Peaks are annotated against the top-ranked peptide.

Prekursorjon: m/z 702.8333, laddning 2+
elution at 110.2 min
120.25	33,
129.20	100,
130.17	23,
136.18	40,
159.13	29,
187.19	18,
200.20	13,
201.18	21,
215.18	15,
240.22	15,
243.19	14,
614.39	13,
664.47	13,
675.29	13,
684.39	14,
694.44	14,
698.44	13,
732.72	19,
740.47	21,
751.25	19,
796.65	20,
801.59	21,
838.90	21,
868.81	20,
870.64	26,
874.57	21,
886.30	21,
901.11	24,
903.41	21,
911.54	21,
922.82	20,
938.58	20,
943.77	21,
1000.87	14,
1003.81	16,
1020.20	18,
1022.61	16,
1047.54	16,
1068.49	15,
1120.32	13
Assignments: 698.44 y6-H2O
Peptide matches:
#1 ESGDDGQVIVETR (60%)
Neutral mass: 1403.652 Da

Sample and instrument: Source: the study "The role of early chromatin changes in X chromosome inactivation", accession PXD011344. The origin of the sample is Mus musculus. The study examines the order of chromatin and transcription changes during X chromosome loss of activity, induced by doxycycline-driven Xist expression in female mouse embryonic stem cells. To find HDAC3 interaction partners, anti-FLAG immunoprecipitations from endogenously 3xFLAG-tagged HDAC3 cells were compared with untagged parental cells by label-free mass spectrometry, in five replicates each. Proteolysis was carried out with trypsin. The peptide ions were fragmented by HCD; the mass spectrometer was Orbitrap Fusion. MS2 resolution: low (0.5 m/z tolerance).